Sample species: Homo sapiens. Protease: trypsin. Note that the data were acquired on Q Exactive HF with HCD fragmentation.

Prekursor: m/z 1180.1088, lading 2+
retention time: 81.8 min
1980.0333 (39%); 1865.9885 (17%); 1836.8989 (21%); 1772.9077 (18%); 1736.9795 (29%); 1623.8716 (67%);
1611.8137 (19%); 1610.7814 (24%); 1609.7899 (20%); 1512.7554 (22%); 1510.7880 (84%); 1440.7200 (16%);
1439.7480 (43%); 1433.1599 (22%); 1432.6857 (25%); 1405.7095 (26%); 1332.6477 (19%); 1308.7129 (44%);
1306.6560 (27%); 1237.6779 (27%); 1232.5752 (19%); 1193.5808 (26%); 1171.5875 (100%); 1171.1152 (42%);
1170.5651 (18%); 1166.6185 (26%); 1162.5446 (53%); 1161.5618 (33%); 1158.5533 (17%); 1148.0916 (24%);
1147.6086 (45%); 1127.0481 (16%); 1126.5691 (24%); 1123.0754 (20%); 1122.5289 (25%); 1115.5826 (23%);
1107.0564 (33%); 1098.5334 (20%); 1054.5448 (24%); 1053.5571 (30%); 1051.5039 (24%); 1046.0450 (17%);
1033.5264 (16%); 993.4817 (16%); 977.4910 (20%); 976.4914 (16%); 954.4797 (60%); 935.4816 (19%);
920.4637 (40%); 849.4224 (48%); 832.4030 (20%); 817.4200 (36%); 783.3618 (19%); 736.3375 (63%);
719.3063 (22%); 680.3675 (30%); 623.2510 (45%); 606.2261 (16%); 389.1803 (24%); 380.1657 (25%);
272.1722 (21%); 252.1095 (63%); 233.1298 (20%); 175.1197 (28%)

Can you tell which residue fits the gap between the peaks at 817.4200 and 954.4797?
The interval measures 137.0597 and matches histidine (H), residue mass 137.0589.

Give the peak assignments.
1171.5875 p-NH3²⁺ | 1510.7880 y14 | 1623.8716 y15 | 736.3375 b6 | 252.1095 b2 | 954.4797 y8 | 849.4224 b7 | 623.2510 b5 | 1308.7129 y12 | 1439.7480 y13 | 1171.1152 p-H2O²⁺ | 920.4637 b8 | 1980.0333 y18 | 817.4200 y7 | 1107.0564 b20²⁺ | 1053.5571 y9 | 680.3675 y6 | 1736.9795 y16 | 1237.6779 y11 | 1306.6560 b12 | 1193.5808 b11 | 1166.6185 y10 | 1405.7095 b13 | 1122.5289 b10 | 380.1657 b3 | 1051.5039 b9 | 1054.5448 y19²⁺ | 719.3063 b6-NH3 | 1123.0754 y20²⁺ | 1098.5334 b20-NH3²⁺ | 832.4030 b7-NH3 | 1046.0450 y19-NH3²⁺ | 1865.9885 y17 | 606.2261 b5-NH3

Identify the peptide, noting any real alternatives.
NHQNEIIAMAALVHHSFALDK
How sure: very high
Other contenders: n/a